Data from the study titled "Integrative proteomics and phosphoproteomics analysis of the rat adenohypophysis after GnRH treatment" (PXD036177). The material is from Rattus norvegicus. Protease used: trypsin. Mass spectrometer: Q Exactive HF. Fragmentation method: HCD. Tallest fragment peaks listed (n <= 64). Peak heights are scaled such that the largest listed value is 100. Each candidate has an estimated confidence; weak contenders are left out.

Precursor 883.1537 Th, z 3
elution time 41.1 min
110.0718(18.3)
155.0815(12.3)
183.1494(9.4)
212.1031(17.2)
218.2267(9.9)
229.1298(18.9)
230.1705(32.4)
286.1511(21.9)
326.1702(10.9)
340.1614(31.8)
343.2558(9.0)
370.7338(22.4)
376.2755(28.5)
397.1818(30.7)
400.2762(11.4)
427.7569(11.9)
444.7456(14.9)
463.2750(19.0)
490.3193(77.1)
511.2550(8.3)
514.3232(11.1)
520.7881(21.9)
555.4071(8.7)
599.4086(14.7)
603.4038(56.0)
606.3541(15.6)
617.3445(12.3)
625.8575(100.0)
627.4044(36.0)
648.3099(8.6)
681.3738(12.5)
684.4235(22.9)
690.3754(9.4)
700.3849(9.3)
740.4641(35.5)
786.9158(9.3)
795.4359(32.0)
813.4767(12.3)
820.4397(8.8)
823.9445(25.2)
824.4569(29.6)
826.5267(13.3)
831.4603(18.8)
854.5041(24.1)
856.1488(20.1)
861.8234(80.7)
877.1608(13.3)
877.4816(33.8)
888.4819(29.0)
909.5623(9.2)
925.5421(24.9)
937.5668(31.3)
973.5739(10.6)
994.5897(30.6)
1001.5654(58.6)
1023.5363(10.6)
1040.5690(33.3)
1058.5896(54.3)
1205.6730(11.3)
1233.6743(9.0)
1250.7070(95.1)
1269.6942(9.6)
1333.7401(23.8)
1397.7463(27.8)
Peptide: (tmt)-GLGGIGM(ox)GLGPGGQPIDANHLNK(tmt)
Estimated confidence: confident
Modified residues: a TMT 6/10/11-plex tag on the N-terminus, oxidation on M7 and a TMT 6/10/11-plex tag on K23
Formula: C109[13C]8H193N31[15N]2O34S
Calculated mass: 2646.4318 Da
Share of listed intensity explained: 83%
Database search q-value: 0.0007
Observed mass: 2646.439 Da
Specificity: one end was not made by the enzyme
Stretches of unproven order: G1-L2, P11-G13, P15-I16
Peak annotations: y1 = 376.2755 | y2 = 490.3193 | y3 = 603.4038 | y4 = 740.4641 | y4++ = 370.7338 | y5 = 854.5041 | y5++ = 427.7569 | y6 = 925.5421 | y6++ = 463.2750 | y7 = 1040.5690 | y7++ = 520.7881 | y9 = 1250.7070 | y9++ = 625.8575 | y13++ = 795.4359 | y14++ = 823.9445 | b2 = 400.2762 | b4 = 514.3232 | b5 = 627.4044 | b6 = 684.4235 | b7 = 831.4603 | b8 = 888.4819 | b9 = 1001.5654 | b10 = 1058.5896 | b13 = 1269.6942 | b14 = 1397.7463 | y7-NH3 = 1023.5363 | y9-NH3 = 1233.6743 | y9-NH3++ = 617.3445 | y10-NH3++ = 681.3738 | y13-NH3++ = 786.9158 | b9-CH4SO = 937.5668 | b10-CH4SO = 994.5897 | b14-CH4SO = 1333.7401 | a5 = 599.4086 | a9 = 973.5739 | parent-CH4SO+++ = 861.8234 | parent-NH3+++ = 877.4816 | int GP = 155.0815 | int GPG = 212.1031 | int PID = 326.1702 | int PGGQ = 340.1614 | int PIDAN = 511.2550 | int PIDANH = 648.3099 | imm. H = 110.0718 | cleaved tag = 230.1705